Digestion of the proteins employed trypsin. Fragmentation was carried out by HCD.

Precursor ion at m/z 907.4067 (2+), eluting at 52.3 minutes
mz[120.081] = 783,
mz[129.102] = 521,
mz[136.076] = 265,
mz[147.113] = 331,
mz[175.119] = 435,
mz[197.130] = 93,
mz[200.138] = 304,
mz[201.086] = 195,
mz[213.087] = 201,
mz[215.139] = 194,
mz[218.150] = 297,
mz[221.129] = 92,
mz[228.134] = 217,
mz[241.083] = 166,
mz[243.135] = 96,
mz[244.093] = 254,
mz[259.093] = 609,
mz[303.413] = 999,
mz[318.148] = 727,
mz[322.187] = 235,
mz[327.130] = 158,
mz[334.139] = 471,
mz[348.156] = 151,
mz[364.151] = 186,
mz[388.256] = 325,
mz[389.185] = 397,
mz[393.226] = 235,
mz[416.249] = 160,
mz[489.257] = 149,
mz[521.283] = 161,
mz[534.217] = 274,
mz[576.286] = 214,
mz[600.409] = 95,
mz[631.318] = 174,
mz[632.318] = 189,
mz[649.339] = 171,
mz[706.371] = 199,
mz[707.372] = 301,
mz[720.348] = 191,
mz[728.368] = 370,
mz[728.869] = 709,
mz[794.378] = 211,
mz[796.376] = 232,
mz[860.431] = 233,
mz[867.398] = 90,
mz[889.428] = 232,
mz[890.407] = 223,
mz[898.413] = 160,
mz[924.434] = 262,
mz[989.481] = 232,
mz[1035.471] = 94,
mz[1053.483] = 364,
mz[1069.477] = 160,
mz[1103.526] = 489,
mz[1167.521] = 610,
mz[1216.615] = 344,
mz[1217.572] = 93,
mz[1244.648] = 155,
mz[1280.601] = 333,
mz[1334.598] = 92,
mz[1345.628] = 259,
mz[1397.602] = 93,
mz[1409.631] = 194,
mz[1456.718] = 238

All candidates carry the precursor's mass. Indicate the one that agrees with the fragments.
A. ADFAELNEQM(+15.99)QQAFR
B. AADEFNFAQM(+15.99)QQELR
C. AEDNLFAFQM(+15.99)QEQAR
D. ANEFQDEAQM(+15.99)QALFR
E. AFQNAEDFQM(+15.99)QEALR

A
Match counts for b and y ions: 13 for A, 4 for B, 4 for C, 2 for D and 1 for E.

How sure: 90%
Marked peaks: {"175.119": "y1", "322.187": "y2", "393.226": "y3", "521.283": "y4", "649.339": "y5", "796.376": "y6", "924.434": "y7", "1053.483": "y8", "1167.521": "y9", "1280.601": "y10", "1409.631": "y11", "334.139": "b3", "534.217": "b5", "632.318": "y5-17", "860.431": "y7-64", "989.481": "y8-64", "1035.471": "y8-18", "1103.526": "y9-64", "898.413": "precursor-18^2+", "348.156": "int(FAE)", "120.081": "immonium F"}